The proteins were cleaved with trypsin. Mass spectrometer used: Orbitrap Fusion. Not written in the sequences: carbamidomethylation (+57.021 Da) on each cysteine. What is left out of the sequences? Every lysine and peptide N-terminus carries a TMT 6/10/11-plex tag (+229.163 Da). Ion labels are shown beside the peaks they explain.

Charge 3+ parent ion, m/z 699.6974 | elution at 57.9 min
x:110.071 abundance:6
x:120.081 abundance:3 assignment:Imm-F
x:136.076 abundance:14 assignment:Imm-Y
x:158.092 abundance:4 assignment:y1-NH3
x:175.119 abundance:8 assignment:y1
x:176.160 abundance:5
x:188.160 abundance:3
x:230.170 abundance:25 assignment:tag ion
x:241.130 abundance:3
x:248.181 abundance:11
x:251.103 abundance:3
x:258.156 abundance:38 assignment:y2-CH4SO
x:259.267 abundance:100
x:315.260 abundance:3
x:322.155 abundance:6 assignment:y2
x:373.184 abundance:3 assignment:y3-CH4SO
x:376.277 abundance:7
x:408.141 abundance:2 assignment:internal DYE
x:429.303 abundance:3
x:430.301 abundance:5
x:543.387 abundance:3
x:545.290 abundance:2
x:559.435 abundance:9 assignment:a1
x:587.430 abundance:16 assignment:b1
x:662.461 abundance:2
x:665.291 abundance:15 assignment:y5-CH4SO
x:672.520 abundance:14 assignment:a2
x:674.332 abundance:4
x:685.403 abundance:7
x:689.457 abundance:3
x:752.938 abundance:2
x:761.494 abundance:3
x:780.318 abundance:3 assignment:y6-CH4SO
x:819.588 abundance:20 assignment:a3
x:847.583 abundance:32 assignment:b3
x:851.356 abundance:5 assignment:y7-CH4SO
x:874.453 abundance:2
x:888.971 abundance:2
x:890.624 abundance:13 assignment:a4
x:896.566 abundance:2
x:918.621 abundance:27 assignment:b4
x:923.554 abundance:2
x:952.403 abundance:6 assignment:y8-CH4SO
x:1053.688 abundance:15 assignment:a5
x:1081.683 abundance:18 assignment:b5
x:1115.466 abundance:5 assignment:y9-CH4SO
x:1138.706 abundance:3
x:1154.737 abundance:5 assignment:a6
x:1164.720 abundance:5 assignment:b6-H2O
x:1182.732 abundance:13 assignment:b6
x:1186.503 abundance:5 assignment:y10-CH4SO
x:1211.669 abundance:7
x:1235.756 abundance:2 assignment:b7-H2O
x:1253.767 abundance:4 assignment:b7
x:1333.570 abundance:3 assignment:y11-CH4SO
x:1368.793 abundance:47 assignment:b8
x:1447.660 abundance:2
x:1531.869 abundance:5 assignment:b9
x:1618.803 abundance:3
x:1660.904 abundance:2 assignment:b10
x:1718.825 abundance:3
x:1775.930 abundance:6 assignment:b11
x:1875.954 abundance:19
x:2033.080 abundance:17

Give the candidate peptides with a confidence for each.
- KLFAYTADYEDM[+15.9949]R | 99%

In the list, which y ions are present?
y1 and y2.